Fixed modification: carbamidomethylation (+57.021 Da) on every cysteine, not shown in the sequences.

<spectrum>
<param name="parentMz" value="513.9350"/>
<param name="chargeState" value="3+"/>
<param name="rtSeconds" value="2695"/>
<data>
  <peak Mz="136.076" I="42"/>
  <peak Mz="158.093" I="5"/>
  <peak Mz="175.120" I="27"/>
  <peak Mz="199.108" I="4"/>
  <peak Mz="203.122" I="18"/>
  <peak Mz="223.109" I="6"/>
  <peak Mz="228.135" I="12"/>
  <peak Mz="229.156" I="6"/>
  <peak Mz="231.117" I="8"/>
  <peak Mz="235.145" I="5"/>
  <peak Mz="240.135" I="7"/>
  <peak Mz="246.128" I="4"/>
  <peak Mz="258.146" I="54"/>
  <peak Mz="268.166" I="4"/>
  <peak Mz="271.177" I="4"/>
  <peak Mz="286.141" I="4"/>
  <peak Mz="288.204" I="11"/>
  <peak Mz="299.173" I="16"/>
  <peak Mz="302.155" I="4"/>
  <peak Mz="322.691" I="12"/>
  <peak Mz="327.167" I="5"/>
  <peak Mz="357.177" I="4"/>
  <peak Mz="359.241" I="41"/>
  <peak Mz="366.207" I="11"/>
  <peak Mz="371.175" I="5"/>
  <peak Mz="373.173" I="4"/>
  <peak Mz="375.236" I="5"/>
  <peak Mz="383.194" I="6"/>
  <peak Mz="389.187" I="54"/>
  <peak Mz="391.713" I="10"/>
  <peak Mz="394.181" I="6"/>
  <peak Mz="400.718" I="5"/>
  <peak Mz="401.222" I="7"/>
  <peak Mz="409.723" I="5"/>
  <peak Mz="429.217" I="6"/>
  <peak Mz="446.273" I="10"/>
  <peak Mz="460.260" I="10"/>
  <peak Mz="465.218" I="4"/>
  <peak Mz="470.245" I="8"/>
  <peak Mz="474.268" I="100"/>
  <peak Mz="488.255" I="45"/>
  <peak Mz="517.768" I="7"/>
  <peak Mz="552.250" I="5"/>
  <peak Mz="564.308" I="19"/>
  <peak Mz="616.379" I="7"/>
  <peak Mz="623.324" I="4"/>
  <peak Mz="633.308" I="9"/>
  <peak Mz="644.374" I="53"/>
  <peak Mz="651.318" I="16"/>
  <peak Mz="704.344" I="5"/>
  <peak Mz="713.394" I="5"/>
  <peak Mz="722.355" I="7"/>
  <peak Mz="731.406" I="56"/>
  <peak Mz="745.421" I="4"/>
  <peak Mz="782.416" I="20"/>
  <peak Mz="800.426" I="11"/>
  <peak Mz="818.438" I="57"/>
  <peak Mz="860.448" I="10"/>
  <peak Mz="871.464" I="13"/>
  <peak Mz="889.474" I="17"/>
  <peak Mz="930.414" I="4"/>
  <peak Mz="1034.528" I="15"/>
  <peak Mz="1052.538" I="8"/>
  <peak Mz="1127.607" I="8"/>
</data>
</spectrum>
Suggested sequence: SK(ac)MVYASSK(ac)DALR 0.90
Modifications: acetylation on K2 and acetylation on K9
Calculated monoisotopic mass: 1538.7763 Da
Intensity explained: 82%
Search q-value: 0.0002
Neutral mass: 1538.783 Da
Residues whose order the peaks leave open: S1-K2
Peak annotations: y4 474.268 | y7 818.438 | y6 731.406 | b2 258.146 | b3 389.187 | y5 644.374 | b4 488.255 | immonium Y 136.076 | y3 359.241 | y1 175.120 | int(MV-CO) 203.122 | y8 889.474 | b5 651.318 | y9-H2O 1034.528 | y8-H2O 871.464 | y5^2+ 322.691 | y2 288.204 | y7-H2O 800.426 | y6^2+ 366.207 | a4 460.260 | b5-H2O 633.308 | int(MV) 231.117 | y9 1052.538 | b4-H2O 470.245 | b2-H2O 240.135 | y9-H2O^2+ 517.768 | b6 722.355 | int(K(ac)MV) 401.222 | int(MVY) 394.181 | y7^2+ 409.723 | y7-H2O^2+ 400.718 | y1-NH3 158.093 | y6-H2O 713.394 | b6-H2O 704.344 | b3-H2O 371.175 | int(K(ac)M) 302.155 | int(K(ac)D) 286.141 | a5 623.324 | int(MVYA) 465.218 | y2-NH3 271.177 | int(SK(ac)D) 373.173 | int(K(ac)DA) 357.177

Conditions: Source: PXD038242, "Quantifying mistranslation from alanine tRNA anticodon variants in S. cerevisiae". The sample analysed here came from Saccharomyces cerevisiae. Conditions of this sample: material: cells; medium: medium lacking leucine and uracil. Protein cleavage by trypsin. Mass spectrometer Orbitrap Eclipse, fragmentation HCD.